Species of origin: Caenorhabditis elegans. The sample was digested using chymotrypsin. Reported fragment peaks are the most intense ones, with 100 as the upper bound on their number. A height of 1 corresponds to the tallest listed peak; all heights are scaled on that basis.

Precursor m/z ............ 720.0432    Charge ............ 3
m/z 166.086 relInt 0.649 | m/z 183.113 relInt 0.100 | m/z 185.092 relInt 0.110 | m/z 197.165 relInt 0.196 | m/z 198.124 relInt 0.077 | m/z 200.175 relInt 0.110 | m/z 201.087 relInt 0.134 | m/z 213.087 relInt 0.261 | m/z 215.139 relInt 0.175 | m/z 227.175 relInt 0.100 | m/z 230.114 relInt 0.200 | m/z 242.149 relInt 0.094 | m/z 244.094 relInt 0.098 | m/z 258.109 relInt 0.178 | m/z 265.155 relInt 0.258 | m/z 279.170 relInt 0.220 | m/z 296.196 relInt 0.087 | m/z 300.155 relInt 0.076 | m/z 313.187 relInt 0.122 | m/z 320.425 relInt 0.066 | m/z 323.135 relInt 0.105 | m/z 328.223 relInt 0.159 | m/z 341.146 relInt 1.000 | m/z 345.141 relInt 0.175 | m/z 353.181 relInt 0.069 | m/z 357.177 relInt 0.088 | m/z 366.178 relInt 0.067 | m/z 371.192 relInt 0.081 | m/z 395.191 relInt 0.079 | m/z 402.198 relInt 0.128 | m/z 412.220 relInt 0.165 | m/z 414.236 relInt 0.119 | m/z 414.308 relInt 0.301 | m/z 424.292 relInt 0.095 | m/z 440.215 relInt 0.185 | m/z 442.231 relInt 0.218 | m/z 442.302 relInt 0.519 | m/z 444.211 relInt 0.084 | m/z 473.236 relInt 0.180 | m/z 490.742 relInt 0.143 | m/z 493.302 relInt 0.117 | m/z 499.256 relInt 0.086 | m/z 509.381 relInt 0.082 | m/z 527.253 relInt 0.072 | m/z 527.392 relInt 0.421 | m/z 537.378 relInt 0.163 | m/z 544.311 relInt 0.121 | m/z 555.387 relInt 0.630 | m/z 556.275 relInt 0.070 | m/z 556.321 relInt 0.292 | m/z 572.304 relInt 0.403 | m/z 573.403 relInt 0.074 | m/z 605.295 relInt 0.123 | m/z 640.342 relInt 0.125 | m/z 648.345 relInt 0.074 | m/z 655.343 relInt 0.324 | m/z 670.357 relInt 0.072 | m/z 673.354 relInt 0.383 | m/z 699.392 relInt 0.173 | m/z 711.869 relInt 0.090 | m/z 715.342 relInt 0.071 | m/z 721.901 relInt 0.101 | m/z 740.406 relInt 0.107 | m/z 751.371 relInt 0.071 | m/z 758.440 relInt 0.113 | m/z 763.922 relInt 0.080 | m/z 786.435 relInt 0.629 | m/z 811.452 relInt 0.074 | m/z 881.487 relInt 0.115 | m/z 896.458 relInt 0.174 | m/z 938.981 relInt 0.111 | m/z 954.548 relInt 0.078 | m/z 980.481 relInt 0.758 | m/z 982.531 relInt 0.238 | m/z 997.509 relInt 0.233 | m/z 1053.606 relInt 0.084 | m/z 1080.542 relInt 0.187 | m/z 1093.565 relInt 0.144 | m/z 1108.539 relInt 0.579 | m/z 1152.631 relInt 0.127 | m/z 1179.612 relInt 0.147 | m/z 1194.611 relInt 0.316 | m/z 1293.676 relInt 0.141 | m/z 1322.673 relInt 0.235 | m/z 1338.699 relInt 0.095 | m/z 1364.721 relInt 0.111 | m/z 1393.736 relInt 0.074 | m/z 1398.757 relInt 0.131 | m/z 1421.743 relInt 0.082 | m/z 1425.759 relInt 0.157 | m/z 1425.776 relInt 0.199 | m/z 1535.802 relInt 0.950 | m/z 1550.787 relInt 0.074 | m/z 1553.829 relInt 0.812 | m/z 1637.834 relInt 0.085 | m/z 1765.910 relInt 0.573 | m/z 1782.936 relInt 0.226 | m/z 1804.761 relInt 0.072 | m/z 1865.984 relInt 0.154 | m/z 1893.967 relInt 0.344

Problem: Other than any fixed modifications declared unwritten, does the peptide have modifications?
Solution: The answer is no.

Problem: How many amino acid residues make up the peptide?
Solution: Residue count: 20.

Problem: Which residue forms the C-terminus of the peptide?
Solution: F (phenylalanine).

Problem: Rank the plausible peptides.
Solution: KSGEAVTLPDGRTIQPDQVF
Assignment confidence: secure

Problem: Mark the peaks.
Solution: y(1) 166.09; b(2)-18 198.12; GEA internal 258.11; y(2) 265.16; EAV internal 300.16; QPD internal 341.15; SGEA internal 345.14; GEAV internal 357.18; b(4) 402.20; PDQV internal 440.22; b(5) 473.24; a(6) 544.31; b(6) 572.30; y(5) 605.30; PDGRTI internal 640.34; b(7)-18 655.34; b(7) 673.35; y(6)-18 715.34; a(8) 758.44; b(8) 786.44; b(18)-17^2+ 938.98; b(12)-17 1194.61; b(14) 1425.78; b(15) 1553.83; b(17) 1765.91; a(18) 1865.98; b(18) 1893.97